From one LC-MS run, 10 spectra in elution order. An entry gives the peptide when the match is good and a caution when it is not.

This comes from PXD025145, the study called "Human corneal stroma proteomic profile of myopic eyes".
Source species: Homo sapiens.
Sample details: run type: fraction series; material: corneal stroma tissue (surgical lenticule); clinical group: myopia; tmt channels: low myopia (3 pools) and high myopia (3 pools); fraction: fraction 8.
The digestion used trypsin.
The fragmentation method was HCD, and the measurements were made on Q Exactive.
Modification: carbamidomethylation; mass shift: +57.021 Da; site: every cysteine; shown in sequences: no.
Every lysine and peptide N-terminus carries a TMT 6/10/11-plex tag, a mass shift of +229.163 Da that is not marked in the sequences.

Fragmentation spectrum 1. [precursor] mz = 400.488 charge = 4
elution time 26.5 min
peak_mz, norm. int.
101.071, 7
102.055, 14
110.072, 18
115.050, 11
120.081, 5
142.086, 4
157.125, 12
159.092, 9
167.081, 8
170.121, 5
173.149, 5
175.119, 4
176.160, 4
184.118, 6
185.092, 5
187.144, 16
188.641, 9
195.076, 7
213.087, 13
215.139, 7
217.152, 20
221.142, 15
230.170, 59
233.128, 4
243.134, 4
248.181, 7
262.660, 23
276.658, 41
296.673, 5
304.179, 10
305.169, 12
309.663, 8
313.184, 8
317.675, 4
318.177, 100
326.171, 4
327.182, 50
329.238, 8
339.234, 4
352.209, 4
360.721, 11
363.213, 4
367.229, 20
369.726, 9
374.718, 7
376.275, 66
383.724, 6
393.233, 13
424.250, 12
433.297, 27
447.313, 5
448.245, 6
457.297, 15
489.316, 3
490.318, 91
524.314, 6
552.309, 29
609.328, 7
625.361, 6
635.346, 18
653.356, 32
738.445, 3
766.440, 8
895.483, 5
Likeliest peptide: HGQTLETLGGK (0.99)
Calculated mass: 1597.9194 Da
Matched intensity: 75%
Bonds covered: 9 of 10
Assigned peaks:
| m/z | ion |
|---|---|
| 101.07 | imm. Q |
| 102.06 | imm. E |
| 110.07 | imm. H |
| 115.05 | internal GG |
| 184.12 | b1(2+) |
| 187.14 | internal TL-28 |
| 188.64 | y1(2+) |
| 215.14 | internal TL |
| 217.15 | y2(2+) |
| 230.17 | intact tag |
| 243.13 | internal LE |
| 262.66 | y8(4+) |
| 276.66 | b3(2+) |
| 318.18 | b4-18(2+) |
| 327.18 | b4(2+) |
| 339.23 | a1 |
| 367.23 | b1 |
| 374.72 | b5-18(2+) |
| 376.28 | y1 |
| 383.72 | b5(2+) |
| 424.25 | b2 |
| 433.30 | y2 |
| 448.25 | b6(2+) |
| 490.32 | y3 |
| 524.31 | y8(2+) |
| 552.31 | b3 |
| 625.36 | a4 |
| 635.35 | b4-18 |
| 653.36 | b4 |
| 738.45 | a5 |
| 766.44 | b5 |
| 895.48 | b6 |

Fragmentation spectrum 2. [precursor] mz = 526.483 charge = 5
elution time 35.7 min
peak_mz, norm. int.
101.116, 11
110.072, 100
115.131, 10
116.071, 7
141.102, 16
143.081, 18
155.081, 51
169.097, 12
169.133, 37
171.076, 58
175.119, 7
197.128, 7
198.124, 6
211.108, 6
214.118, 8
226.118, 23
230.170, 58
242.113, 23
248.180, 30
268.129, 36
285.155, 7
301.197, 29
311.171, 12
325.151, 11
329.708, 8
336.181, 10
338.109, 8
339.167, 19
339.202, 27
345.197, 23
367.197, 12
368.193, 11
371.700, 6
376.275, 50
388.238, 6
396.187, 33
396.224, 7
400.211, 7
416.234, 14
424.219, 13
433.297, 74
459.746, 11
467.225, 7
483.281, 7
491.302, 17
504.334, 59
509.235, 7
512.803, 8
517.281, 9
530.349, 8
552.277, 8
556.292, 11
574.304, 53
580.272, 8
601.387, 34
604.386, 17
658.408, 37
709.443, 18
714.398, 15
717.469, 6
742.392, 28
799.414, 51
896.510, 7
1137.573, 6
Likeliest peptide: GETGPAGRPGEVGPPGPPGPAGEK picked at isotope +2 (0.75)
Assigned peaks:
| m/z | ion |
|---|---|
| 230.17 | intact tag |
| 376.28 | y1 |
| 388.24 | a2 |
| 416.23 | b2 |
| 517.28 | b3 |
| 556.29 | b4-18 |
| 574.30 | b4 |
| 714.40 | a6 |
| 742.39 | b6 |
| 799.41 | b7 |

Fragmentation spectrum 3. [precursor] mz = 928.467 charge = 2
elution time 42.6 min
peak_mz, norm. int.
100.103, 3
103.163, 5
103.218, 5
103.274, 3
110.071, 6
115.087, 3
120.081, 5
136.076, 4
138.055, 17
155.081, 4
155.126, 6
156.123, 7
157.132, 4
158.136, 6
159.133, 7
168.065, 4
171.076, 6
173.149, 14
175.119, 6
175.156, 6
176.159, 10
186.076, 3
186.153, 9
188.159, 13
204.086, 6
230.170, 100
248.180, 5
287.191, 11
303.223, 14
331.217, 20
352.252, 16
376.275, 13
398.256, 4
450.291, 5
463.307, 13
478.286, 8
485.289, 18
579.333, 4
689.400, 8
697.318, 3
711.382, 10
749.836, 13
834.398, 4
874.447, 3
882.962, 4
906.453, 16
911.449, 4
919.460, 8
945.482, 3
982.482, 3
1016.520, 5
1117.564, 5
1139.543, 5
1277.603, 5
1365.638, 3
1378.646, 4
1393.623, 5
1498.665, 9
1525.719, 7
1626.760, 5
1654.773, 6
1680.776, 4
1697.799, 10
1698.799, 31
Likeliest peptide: TFTCTAAYPESK with a sodium ion in place of a proton (+21.982 Da); the site is not settled (0.90)
Assigned peaks:
| m/z | ion |
|---|---|
| 120.08 | imm. F |
| 136.08 | imm. Y |
| 230.17 | intact tag |
| 303.22 | a1 |
| 331.22 | b1 |
| 376.28 | y1 |
| 450.29 | a2 |
| 463.31 | y2 |
| 478.29 | b2 |
| 579.33 | b3 |
| 711.38 | y4 |
| 874.45 | y5 |
| 911.45 | b6 |
| 919.46 | prec-18(2+) |
| 945.48 | y6 |
| 982.48 | b7 |
| 1016.52 | y7 |
| 1117.56 | y8 |
| 1277.60 | y9 |
| 1365.64 | a10 |
| 1378.65 | y10 |
| 1393.62 | b10 |
| 1525.72 | y11 |

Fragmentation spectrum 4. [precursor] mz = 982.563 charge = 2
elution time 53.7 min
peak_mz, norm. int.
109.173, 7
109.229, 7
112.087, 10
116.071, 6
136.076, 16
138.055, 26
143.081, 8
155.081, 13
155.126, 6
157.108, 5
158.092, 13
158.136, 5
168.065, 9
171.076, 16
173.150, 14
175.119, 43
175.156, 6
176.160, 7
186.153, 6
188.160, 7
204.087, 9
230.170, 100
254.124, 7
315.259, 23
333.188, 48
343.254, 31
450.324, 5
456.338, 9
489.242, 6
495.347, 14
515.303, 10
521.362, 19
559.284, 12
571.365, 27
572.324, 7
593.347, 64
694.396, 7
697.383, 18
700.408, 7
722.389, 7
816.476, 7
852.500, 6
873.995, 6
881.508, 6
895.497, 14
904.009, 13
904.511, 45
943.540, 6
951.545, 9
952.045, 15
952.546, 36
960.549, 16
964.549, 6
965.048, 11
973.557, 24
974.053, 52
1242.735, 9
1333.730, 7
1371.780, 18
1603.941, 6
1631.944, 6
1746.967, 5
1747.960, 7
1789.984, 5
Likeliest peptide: IIDELNVKPEGTR with a sodium ion in place of a proton (+21.982 Da); the site is not settled (0.90)
Assigned peaks:
| m/z | ion |
|---|---|
| 112.09 | imm. R-17 |
| 157.11 | y1-18 |
| 158.09 | y1-17 |
| 175.12 | y1 |
| 230.17 | intact tag |
| 315.26 | a1 |
| 333.19 | y3 |
| 343.25 | b1 |
| 456.34 | b2 |
| 559.28 | y5 |
| 593.35 | b3 |
| 694.40 | a4 |
| 722.39 | b4 |
| 816.48 | b10(2+) |
| 973.56 | prec-18(2+) |
| 974.05 | prec-17(2+) |
| 1242.74 | y9 |
| 1371.78 | y10 |
| 1603.94 | a10 |
| 1631.94 | b10 |

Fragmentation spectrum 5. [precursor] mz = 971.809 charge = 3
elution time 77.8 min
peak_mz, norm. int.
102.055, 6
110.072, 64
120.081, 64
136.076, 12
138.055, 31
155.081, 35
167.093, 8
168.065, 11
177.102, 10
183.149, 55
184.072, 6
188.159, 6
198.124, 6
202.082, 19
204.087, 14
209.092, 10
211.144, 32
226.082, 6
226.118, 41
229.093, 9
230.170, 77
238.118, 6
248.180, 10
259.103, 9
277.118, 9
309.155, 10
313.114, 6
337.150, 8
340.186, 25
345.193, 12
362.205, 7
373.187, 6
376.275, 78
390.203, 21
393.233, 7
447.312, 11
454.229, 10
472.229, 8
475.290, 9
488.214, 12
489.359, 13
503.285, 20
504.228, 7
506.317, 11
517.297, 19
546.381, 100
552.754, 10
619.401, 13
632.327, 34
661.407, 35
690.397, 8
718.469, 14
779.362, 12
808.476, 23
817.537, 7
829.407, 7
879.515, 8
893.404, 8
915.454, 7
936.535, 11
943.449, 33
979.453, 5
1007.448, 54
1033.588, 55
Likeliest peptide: CIEM(ox)GGNPLENSGFEPGAFDGLK (0.99)
Calculated mass: 2912.4090 Da
Matched intensity: 74%
Bonds covered: 14 of 22
Assigned peaks:
| m/z | ion |
|---|---|
| 102.06 | imm. E |
| 120.08 | imm. F |
| 155.08 | internal PG |
| 183.15 | internal PL-28 |
| 184.07 | internal NS-18 |
| 202.08 | internal NS |
| 211.14 | internal PL |
| 226.12 | internal PGA |
| 229.09 | internal GGN |
| 230.17 | intact tag |
| 259.10 | internal NSG |
| 277.12 | internal FE |
| 340.19 | internal PLE |
| 362.21 | a1 |
| 373.19 | internal PGAF |
| 376.28 | y1 |
| 390.20 | b1 |
| 454.23 | internal NPLE |
| 475.29 | a2 |
| 488.21 | internal PGAFD |
| 489.36 | y2 |
| 503.29 | b2 |
| 517.30 | y8(2+) |
| 546.38 | y3 |
| 632.33 | b3 |
| 661.41 | y4 |
| 779.36 | b4 |
| 808.48 | y5 |
| 829.41 | b6-64 |
| 879.52 | y6 |
| 893.40 | b6 |
| 936.54 | y7 |
| 943.45 | b7-64 |
| 979.45 | a7 |
| 1007.45 | b7 |
| 1033.59 | y8 |

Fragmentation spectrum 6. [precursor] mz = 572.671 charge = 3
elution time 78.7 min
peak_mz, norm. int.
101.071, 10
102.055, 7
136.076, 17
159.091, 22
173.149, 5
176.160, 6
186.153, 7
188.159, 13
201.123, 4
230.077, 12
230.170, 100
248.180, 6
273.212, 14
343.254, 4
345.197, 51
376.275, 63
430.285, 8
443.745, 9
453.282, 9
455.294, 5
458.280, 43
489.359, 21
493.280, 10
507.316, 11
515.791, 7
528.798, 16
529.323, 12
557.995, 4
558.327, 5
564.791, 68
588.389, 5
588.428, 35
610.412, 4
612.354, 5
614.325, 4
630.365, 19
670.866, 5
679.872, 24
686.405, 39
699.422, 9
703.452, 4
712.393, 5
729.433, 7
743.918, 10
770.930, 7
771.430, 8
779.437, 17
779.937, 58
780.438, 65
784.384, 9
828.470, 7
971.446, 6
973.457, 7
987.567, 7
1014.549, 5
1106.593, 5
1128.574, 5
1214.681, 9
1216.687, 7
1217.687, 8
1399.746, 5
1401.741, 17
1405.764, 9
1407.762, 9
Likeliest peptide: DLATVYVDVLK, carrying a sodium ion in place of a proton (+21.982 Da) at an undetermined site (0.90)
Assigned peaks:
| m/z | ion |
|---|---|
| 136.08 | imm. Y |
| 230.17 | intact tag |
| 345.20 | b1 |
| 376.28 | y1 |
| 430.29 | a2 |
| 458.28 | b2 |
| 489.36 | y2 |
| 529.32 | b3 |
| 588.43 | y3 |
| 612.35 | b4-18 |
| 630.37 | b4 |
| 686.41 | y10(2+) |
| 729.43 | b5 |
| 987.57 | y6 |
| 1128.57 | b8 |

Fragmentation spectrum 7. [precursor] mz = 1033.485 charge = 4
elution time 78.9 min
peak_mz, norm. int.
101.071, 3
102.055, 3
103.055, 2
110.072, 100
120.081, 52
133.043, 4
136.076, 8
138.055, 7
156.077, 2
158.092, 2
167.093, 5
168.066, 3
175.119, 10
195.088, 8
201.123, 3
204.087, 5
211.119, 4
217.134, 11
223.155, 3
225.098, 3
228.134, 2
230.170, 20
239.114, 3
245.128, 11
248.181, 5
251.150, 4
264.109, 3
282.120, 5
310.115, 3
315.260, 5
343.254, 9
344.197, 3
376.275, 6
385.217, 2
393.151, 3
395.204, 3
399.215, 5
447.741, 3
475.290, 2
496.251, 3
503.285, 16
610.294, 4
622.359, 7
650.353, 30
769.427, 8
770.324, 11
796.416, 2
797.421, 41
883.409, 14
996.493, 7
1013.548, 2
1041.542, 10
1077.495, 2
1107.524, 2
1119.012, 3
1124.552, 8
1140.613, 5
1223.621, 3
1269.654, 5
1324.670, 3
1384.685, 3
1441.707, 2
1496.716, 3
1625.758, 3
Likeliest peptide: LCFFPFVEN(deam)GHSESSGQTHLEGDTVQIICNTGYR picked at isotope +1 (0.90)
Calculated mass: 4128.9149 Da
Matched intensity: 91%
Bonds covered: 22 of 33
Assigned peaks:
| m/z | ion |
|---|---|
| 101.07 | imm. Q |
| 102.06 | imm. E |
| 110.07 | imm. H |
| 120.08 | imm. F |
| 133.04 | imm. C(cam) |
| 136.08 | imm. Y |
| 158.09 | y1-17 |
| 167.09 | internal GH-28 |
| 175.12 | y1 |
| 195.09 | internal GH |
| 201.12 | internal TV |
| 211.12 | internal TH-28 |
| 217.13 | internal FP-28 |
| 223.16 | internal HL-28 |
| 225.10 | internal HS |
| 228.13 | internal VQ |
| 230.17 | intact tag |
| 239.11 | internal TH |
| 245.13 | internal FP |
| 251.15 | internal HL |
| 264.11 | internal GHS-18 |
| 282.12 | internal GHS |
| 310.12 | internal N(deam)GH |
| 315.26 | a1 |
| 343.25 | b1 |
| 344.20 | internal PFV |
| 395.20 | y3 |
| 475.29 | a2 |
| 496.25 | y4 |
| 503.29 | b2 |
| 610.29 | y5 |
| 622.36 | a3 |
| 650.35 | b3 |
| 769.43 | a4 |
| 770.32 | y6 |
| 797.42 | b4 |
| 883.41 | y7 |
| 996.49 | y8 |
| 1013.55 | a6 |
| 1041.54 | b6 |
| 1077.50 | b17(2+) |
| 1107.52 | y9-17 |
| 1119.01 | b18-18(2+) |
| 1124.55 | y9 |
| 1140.61 | b7 |
| 1223.62 | y10 |
| 1269.65 | b8 |
| 1324.67 | y11 |
| 1384.69 | b9 |
| 1441.71 | b10 |
| 1496.72 | y13 |
| 1625.76 | y14 |

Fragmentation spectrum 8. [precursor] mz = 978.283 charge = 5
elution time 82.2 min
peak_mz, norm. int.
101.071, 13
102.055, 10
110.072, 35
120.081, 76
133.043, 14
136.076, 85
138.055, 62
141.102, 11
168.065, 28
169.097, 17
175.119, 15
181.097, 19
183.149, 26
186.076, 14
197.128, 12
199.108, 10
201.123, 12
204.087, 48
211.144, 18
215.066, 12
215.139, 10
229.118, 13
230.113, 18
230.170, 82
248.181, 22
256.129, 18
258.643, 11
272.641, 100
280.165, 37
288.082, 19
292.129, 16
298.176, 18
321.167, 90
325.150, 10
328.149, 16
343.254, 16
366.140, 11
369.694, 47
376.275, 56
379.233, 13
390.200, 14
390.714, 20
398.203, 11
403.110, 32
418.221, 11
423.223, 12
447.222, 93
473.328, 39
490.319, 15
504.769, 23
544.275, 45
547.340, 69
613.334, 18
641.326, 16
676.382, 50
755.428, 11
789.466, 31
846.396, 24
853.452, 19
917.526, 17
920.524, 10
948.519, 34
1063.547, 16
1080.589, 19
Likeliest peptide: CGPPPPIDN(deam)GDITSFPLSVYAPASSVEYQCQNLYQLEGNK picked at isotope +2 (0.60); or CGPPPPIDNGDITSFPLSVYAPASSVEYQCQN(deam)LYQLEGNK picked at isotope +2 (0.15); or CGPPPPIDNGDITSFPLSVYAPASSVEYQCQNLYQLEGNK picked at isotope +3 (0.10)
Assigned peaks (first sequence):
| m/z | ion |
|---|---|
| 101.07 | imm. Q |
| 102.06 | imm. E |
| 120.08 | imm. F |
| 133.04 | imm. C(cam) |
| 136.08 | imm. Y |
| 230.17 | intact tag |
| 256.13 | internal PAS |
| 280.17 | internal PLS-18 |
| 288.08 | internal DN(deam)G |
| 298.18 | internal PLS |
| 376.28 | y1 |
| 390.20 | b1 |
| 403.11 | internal DN(deam)GD |
| 423.22 | internal PPID |
| 447.22 | b2 |
| 490.32 | y2 |
| 544.28 | b3 |
| 547.34 | y3 |
| 613.33 | a4 |
| 641.33 | b4 |
| 676.38 | y4 |
| 789.47 | y5 |
| 917.53 | y6 |
| 920.52 | a7 |
| 948.52 | b7 |
| 1063.55 | b8 |
| 1080.59 | y7 |

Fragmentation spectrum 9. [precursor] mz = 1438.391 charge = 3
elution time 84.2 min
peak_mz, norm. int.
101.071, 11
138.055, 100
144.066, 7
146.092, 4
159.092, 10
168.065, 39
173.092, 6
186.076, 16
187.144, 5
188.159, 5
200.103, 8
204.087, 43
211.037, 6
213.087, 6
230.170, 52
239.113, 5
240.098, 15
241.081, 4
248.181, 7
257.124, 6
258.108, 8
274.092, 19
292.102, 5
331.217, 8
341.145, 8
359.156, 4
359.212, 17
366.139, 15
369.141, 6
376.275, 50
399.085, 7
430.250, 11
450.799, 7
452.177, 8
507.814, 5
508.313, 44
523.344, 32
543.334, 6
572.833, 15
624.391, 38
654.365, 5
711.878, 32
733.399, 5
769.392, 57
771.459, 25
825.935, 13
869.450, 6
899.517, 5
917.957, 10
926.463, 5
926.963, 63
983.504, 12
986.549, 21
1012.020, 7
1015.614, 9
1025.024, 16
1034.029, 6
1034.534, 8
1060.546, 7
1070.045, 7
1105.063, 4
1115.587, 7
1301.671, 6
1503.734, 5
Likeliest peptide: EALKDEYDDLSDLTAAQQETLSDWESQFTFK picked at isotope +2 (0.98)
Calculated mass: 4310.1363 Da
Matched intensity: 67%
Bonds covered: 24 of 30
Assigned peaks:
| m/z | ion |
|---|---|
| 101.07 | imm. Q |
| 159.09 | imm. W |
| 173.09 | internal TA |
| 200.10 | internal AQ |
| 230.17 | intact tag |
| 240.10 | internal QE-18 |
| 257.12 | internal QQ |
| 258.11 | internal QE |
| 331.22 | a1 |
| 341.15 | internal QET-18 |
| 359.16 | internal QET |
| 359.21 | b1 |
| 376.28 | y1 |
| 430.25 | b2 |
| 450.80 | b4(2+) |
| 508.31 | b5(2+) |
| 523.34 | y2 |
| 543.33 | b3 |
| 572.83 | b6(2+) |
| 624.39 | y3 |
| 654.37 | b7(2+) |
| 711.88 | b8(2+) |
| 769.39 | b9(2+) |
| 771.46 | y4 |
| 825.94 | b10(2+) |
| 869.45 | b11(2+) |
| 899.52 | y5 |
| 917.96 | b12-18(2+) |
| 926.96 | b12(2+) |
| 983.50 | b13(2+) |
| 986.55 | y6 |
| 1015.61 | b5 |
| 1025.02 | b14-18(2+) |
| 1034.03 | b14(2+) |
| 1034.53 | b14(2+) M+1 |
| 1060.55 | b15-18(2+) |
| 1105.06 | b16(2+) |
| 1115.59 | y7 |
| 1301.67 | y8 |
| 1503.73 | y10 |

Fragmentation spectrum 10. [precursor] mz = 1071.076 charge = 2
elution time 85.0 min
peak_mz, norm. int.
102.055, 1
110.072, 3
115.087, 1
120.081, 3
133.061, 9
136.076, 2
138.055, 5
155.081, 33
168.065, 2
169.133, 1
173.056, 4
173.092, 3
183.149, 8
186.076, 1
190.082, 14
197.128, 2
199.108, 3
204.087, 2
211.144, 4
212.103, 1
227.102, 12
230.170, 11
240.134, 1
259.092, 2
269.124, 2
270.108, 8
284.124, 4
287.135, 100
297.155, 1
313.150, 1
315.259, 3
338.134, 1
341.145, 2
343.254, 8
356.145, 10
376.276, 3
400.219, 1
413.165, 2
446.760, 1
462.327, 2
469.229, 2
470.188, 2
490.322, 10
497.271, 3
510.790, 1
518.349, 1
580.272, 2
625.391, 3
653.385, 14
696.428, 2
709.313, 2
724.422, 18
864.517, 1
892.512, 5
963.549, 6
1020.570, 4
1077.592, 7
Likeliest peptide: LFYAPAAGGPEELVPIPGN (0.99)
Calculated mass: 2140.1407 Da
Matched intensity: 92%
Bonds covered: 13 of 18
Assigned peaks:
| m/z | ion |
|---|---|
| 102.06 | imm. E |
| 120.08 | imm. F |
| 133.06 | y1 |
| 136.08 | imm. Y |
| 155.08 | internal GP |
| 169.13 | internal VP-28 |
| 173.06 | y2-17 |
| 183.15 | internal PI-28 |
| 190.08 | y2 |
| 197.13 | internal VP |
| 199.11 | internal PE-28 |
| 211.14 | internal PI |
| 212.10 | internal GGP |
| 227.10 | internal PE |
| 230.17 | intact tag |
| 240.13 | internal APA |
| 259.09 | internal EE |
| 269.12 | y3-18 |
| 270.11 | y3-17 |
| 284.12 | internal GPE |
| 287.14 | y3 |
| 297.16 | internal PAAG |
| 315.26 | a1 |
| 338.13 | internal PEE-18 |
| 341.15 | internal GGPE |
| 343.25 | b1 |
| 356.15 | internal PEE |
| 400.22 | y4 |
| 413.17 | internal GPEE |
| 462.33 | a2 |
| 469.23 | internal PEEL |
| 490.32 | b2 |
| 497.27 | y5 |
| 625.39 | a3 |
| 653.39 | b3 |
| 696.43 | a4 |
| 724.42 | b4 |
| 864.52 | a6 |
| 892.51 | b6 |
| 963.55 | b7 |
| 1020.57 | b8 |
| 1077.59 | b9 |